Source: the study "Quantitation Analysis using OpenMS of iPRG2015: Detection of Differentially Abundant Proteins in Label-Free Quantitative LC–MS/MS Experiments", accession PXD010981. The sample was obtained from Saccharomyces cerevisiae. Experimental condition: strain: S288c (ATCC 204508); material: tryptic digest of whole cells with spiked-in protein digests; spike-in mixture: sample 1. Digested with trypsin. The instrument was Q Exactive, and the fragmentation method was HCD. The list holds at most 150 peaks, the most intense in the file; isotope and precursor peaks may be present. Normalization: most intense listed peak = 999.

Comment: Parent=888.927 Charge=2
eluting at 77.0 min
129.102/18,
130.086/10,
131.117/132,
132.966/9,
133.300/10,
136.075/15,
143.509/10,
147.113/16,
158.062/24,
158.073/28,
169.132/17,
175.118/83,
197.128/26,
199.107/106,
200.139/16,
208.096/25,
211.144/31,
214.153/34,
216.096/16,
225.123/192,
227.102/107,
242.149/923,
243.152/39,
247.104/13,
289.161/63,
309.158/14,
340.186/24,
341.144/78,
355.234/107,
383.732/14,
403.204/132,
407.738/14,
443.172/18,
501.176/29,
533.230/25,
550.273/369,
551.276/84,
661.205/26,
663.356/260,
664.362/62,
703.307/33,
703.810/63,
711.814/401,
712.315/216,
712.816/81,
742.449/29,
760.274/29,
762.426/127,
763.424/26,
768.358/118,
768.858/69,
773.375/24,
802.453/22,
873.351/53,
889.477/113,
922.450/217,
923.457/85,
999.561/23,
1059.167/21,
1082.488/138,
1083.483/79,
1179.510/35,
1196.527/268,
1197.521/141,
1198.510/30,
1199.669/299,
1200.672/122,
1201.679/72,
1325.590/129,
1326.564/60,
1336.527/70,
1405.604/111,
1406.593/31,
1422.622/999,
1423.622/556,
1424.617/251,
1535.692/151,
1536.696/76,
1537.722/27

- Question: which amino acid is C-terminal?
  Arginine, written R.

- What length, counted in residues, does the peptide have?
  A total of 14 residues.

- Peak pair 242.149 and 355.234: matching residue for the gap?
  Gap 113.085: leucine or isoleucine (L/I), residue mass 113.084.

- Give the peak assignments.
  m/z 175.118: y1
m/z 289.161: y2
m/z 403.204: y3
m/z 550.273: y4
m/z 663.356: y5
m/z 762.426: y6
m/z 922.450: y7
m/z 1082.488: y8
m/z 1196.527: y9
m/z 1422.622: y11
m/z 711.814: y11^2
m/z 1535.692: y12
m/z 768.358: y12^2
m/z 242.149: b2
m/z 355.234: b3
m/z 533.230: y8-NH3^2
m/z 1179.510: y9-NH3
m/z 1405.604: y11-NH3
m/z 703.307: y11-NH3^2
m/z 225.123: b2-NH3
m/z 214.153: a2
m/z 199.107: int PE-CO
m/z 211.144: int LP
m/z 227.102: int PE
m/z 340.186: int LPE
m/z 341.144: int PEN
m/z 501.176: int PENC(+57.02)
m/z 661.205: int PENC(+57.02)C(+57.02)
m/z 760.274: int PENC(+57.02)C(+57.02)V
m/z 243.152: b2 13C
m/z 551.276: y4 13C
m/z 664.362: y5 13C
m/z 712.315: y11^2 13C
m/z 712.816: y11^2 13C2
m/z 763.424: y6 13C
m/z 768.858: y12^2 13C
m/z 923.457: y7 13C
m/z 1083.483: y8 13C
m/z 1197.521: y9 13C
m/z 1423.622: y11 13C
m/z 1424.617: y11 13C2
m/z 1536.696: y12 13C

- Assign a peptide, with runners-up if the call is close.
  LQLPENC(+57.02)C(+57.02)VIFNNR
Estimated confidence: 0.99
Could also be: none in contention

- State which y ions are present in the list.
  y1, y2, y3, y4, y5, y6, y7, y8, y9, y11 and y12.